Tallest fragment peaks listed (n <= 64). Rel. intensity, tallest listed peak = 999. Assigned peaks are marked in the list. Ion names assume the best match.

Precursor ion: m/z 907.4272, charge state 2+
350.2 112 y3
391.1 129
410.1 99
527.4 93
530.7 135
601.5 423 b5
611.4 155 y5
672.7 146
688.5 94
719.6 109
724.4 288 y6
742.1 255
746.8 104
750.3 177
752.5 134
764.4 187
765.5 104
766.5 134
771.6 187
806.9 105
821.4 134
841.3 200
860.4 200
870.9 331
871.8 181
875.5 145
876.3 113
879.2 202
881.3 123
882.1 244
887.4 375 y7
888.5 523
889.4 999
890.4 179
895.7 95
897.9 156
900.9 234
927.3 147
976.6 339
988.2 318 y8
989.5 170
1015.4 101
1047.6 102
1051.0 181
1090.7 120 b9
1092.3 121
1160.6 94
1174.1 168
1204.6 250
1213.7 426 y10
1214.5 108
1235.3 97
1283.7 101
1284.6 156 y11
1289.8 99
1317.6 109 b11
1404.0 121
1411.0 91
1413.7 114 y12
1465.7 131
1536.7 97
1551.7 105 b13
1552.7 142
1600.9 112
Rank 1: TLWEAPQTYINM(+15.99)SPF
How sure: 99%
Modifications: oxidation on M12 | Chemical formula: C84H120N18O25S | Monoisotopic mass: 1812.8393 Da | Error: +0.3 ppm | Bond coverage: 10 of 14 | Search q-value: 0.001 | Taxon: Ceratopteris richardii | Precursor neutral mass: 1812.840 Da

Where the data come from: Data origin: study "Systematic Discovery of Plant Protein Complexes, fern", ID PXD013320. Sample origin: Ceratopteris richardii. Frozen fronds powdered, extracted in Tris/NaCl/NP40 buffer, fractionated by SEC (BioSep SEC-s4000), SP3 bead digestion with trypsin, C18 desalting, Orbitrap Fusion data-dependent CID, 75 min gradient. Conditions of this sample: run type: fraction series; material: frond extract; extract: native extract, size exclusion chromatography. Digestion: trypsin. The spectra were recorded on Orbitrap Fusion. The fragment scans are low resolution (about ±0.5 m/z).